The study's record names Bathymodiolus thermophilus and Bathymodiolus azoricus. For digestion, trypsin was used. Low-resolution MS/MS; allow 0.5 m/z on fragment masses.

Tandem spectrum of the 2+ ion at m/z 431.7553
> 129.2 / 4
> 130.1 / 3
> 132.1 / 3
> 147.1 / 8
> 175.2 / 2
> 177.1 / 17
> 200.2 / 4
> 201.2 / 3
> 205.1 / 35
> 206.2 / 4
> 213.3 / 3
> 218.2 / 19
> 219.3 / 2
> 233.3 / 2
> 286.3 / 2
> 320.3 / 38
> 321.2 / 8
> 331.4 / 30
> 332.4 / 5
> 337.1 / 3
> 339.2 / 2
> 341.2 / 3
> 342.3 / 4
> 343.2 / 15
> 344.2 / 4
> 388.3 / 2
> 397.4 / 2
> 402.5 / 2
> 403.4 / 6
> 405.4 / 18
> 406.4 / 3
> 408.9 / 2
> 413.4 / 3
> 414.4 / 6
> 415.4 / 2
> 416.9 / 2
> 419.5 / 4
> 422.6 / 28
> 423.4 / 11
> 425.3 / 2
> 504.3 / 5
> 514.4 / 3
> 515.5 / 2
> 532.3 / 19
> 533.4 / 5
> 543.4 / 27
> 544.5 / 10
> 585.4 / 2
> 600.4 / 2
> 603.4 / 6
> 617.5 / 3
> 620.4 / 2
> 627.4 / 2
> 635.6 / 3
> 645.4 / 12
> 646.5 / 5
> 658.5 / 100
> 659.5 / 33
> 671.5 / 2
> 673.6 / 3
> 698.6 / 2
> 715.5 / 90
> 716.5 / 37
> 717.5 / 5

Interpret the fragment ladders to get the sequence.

At charge 2+, a precursor m/z of 431.7553 gives a neutral mass of 861.496 Da.

y series, read from the C-terminus, beginning at water plus a proton (19.018):
y1 147.1: +128.1 = K/Q
y2 218.2: +71.1 = A
y3 331.4: +113.2 = L/I
y5 543.4: +212.0 = possibly D + P, or L/I + V (order not shown)
y6 658.5: +115.1 = D
y7 715.5: +57.0 = G
What is left from the last y ion to MH+: 147.0 = F

Starting from a proton (1.007), the b series reads from the N-terminus:
b2 205.1: +204.1 = possibly C + T, or F + G, or G + M(+15.99) (order not shown)
b3 320.3: +115.2 = D
b5 532.3: +212.0 = possibly D + P, or L/I + V (order not shown)
b6 645.4: +113.1 = L/I
Mass difference, last b ion to MH+ minus H2O: 199.1 = possibly A + K/Q (order not shown)

From these steps alone: FGD[gap 212.0]LA(K/Q). Mass does not tell L from I, so L stands for either.

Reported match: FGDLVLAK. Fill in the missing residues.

Gap 212.0 -> LV (212.152)
Total: 861.496 Da calculated, 861.496 Da from the precursor.

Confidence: 0.98
Annotation:
y1: 147.1
y2: 218.2
y3: 331.4
y5: 543.4
y6: 658.5
y7: 715.5
b2: 205.1
b3: 320.3
b5: 532.3
b6: 645.4
y1-H2O: 129.2
y2-H2O: 200.2
b5-H2O: 514.4
b6-H2O: 627.4
a2: 177.1
a4: 405.4
a5: 504.3
a6: 617.5
parent-H2O 2+: 422.6
b5 isotope: 533.4
y5 isotope: 544.5
b6 isotope: 646.5
y6 isotope: 659.5